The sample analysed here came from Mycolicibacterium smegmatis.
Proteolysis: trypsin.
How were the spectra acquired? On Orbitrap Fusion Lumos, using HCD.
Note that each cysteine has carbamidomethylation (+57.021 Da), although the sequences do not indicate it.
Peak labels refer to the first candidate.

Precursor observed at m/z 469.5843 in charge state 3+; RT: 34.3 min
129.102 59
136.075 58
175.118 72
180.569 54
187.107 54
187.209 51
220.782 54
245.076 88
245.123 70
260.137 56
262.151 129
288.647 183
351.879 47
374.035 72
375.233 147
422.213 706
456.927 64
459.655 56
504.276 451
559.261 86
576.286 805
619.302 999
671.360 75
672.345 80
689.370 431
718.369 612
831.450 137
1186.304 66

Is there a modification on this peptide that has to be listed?
The answer is no.

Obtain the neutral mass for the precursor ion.
1405.731 Da, found by subtracting 1.00728 from the m/z and multiplying the difference by 3.

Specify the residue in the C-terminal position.
Arginine [R].

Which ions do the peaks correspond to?
- 175.118: y1 +R
- 262.151: y2 +S
- 375.233: y3 +L
- 504.276: y4 +E
- 619.302: y5 +D
- 718.369: y6 +V
- 831.450: y7 +L
- 422.213: b4
- 260.137: b5^2 +P
- 576.286: b6 +G
- 288.647: b6^2
- 689.370: b7 +L
- 245.123: y2-NH3
- 559.261: b6-NH3
- 671.360: b7-H2O
- 672.345: b7-NH3
- 245.076: int DE

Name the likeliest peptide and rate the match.
HGLNPGLVDELSR, confident

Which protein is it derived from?
Conserved hypothetical membrane protein (MSMEI_2631, I7G960), residues 97 to 109.

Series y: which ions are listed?
y1, y2, y3, y4, y5, y6 and y7.

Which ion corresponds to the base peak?
The signal at m/z 619.302 is annotated y5: the last 5 residues (DELSR), charge 1+.